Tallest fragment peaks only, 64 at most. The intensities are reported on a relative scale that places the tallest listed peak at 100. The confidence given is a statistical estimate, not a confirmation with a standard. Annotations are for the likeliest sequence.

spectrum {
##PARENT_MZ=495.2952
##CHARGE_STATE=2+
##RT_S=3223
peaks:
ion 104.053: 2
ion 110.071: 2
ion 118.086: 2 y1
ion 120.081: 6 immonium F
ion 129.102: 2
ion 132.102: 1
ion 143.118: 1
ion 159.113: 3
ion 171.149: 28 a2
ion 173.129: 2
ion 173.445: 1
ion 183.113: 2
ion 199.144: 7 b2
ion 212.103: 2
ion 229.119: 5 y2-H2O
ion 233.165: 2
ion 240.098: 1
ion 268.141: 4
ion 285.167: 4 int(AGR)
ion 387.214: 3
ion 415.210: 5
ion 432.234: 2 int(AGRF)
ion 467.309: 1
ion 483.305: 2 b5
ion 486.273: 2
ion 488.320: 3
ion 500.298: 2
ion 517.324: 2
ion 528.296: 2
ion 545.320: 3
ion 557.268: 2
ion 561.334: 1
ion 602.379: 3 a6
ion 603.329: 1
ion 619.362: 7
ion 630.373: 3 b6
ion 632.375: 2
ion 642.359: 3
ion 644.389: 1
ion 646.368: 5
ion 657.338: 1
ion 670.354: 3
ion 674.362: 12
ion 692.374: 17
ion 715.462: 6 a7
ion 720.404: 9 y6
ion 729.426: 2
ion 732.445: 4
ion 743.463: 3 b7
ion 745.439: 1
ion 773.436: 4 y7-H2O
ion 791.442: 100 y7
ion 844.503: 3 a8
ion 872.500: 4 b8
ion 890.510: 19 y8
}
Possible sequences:
1) VVAGRFIEV [99%]
Mods: none
Monoisotopic mass: 988.5706 Da
Protein's organism: Homo sapiens
Precursor neutral mass: 988.576 Da

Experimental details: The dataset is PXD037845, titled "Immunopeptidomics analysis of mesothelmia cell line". Organism of origin: Homo sapiens. There was no protease digestion in this experiment. Spectra from Orbitrap Fusion.